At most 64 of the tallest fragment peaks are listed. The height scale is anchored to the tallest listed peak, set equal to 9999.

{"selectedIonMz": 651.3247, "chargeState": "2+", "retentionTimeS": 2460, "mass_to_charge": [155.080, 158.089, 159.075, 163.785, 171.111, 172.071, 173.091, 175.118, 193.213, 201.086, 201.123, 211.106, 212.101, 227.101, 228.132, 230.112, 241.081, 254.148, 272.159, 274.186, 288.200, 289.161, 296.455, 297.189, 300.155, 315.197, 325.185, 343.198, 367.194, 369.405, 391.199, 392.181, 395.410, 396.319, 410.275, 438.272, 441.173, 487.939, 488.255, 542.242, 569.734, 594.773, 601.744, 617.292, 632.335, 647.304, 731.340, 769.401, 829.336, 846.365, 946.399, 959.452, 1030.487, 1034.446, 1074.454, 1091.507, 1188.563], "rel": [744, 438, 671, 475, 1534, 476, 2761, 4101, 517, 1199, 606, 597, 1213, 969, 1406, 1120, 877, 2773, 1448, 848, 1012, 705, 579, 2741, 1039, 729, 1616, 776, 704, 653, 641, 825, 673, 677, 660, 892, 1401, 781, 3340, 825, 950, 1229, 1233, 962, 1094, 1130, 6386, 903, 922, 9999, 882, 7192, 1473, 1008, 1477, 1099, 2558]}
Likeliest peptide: LGTALDNEAQNR
Estimated probability: 99%
PTMs: none
Formula: C52H88N18O21
Calculated monoisotopic mass: 1300.6371 Da
Bond coverage: 10 of 11
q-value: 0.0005
Measured neutral mass: 1300.635 Da
Ion assignments: y7 at 846.365; y8 at 959.452; y6 at 731.340; y1 at 175.118; y4 at 488.255; b3-H2O at 254.148; int TA at 173.091; y11 at 1188.563; b4-H2O at 325.185; b2 at 171.111; y9 at 1030.487; b3 at 272.159; y11 2+ at 594.773; int GTA-H2O at 212.101; int EA at 201.086; int GTA at 230.112; int ALD at 300.155; y5 at 617.292; y7-NH3 at 829.336; b5-H2O at 438.272; b4 at 343.198; int TA-H2O at 155.080; y2 at 289.161; int GT at 159.075; y1-NH3 at 158.089

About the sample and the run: Proteolytic enzyme: trypsin. Data were collected with HCD fragmentation on Q Exactive.